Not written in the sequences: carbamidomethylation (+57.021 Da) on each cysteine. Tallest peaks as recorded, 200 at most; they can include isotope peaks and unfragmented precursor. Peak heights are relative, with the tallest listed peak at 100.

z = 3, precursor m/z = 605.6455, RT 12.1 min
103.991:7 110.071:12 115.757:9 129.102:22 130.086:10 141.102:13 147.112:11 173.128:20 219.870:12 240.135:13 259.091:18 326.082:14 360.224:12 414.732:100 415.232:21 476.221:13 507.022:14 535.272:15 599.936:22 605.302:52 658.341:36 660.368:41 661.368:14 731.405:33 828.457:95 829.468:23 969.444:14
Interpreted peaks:
mz,ion
147.112,y1 +K
360.224,y4 +AAA
660.368,y7 +AQT
731.405,y8 +A
828.457,y9 +P
414.732,y9++
259.091,b2 +EE
129.102,y1-H2O
130.086,y1-NH3
969.444,b9-H2O
240.135,PAA internal
658.341,PKTETT internal
415.232,y9++ 13C
661.368,y7 13C
Peptide matches:
1. EEAPKTETTPAAQTAAAK (90%)
Chemical formula: C76H127N21O30; Calculated monoisotopic mass: 1813.9058 Da; Matched intensity: 66%; Protein: Peptidyl-prolyl cis-trans isomerase (VC_0354, Q9KV04); Species: Vibrio cholerae; Precursor neutral mass: 1813.915 Da; Order taken from the database: A3-T9, A12-T14

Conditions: The biological source of the sample is Vibrio cholerae O1 biovar El Tor str. N16961. Conditions of this sample: strain: N16961; material: membrane fraction; fraction: gel band 10. Digest: trypsin. The instrument in this experiment was Orbitrap Fusion Lumos.